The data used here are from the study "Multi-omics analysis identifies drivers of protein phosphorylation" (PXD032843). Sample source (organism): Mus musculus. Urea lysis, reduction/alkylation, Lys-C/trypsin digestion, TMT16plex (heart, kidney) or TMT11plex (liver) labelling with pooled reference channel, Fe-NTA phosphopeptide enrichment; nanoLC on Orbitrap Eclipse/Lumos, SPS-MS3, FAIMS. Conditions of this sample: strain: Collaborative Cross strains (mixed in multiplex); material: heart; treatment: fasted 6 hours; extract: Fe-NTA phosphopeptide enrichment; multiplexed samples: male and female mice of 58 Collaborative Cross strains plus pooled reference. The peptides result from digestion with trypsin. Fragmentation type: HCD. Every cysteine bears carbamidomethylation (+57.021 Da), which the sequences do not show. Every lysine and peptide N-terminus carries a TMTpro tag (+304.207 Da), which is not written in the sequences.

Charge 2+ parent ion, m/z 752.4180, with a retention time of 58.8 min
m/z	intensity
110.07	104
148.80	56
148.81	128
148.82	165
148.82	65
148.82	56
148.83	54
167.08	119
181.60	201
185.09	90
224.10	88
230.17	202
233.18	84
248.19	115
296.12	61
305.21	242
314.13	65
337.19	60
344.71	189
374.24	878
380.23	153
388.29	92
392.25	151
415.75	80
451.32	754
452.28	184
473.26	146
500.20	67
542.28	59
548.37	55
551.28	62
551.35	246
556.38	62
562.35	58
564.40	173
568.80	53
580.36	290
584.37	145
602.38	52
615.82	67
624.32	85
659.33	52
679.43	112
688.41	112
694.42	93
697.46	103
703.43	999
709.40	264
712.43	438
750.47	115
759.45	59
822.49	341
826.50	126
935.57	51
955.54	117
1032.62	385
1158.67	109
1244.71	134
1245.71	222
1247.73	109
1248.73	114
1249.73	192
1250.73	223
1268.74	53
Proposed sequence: S[+79.9663]PILEEK
Probability correct: 99%
Modifications: phosphorylation on S1 | Molecular formula: C52[13C]14H113N10[15N]4O22P | Precursor error: -1.9 ppm | Explained intensity: 37% | Backbone bonds with an ion: 6 of 6 | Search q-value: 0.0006
Matched peaks: cleaved tag = 305.21; y1+ = 451.32; y2-H2O+ = 562.35; y2+ = 580.36; b3-H3PO4+ = 584.37; b4-H3PO4+ = 697.46; p-H3PO4++ = 703.43; y3+ = 709.40; y4+ = 822.49; b5-H3PO4+ = 826.50; y5+ = 935.57; b6-H3PO4+ = 955.54; y6+ = 1032.62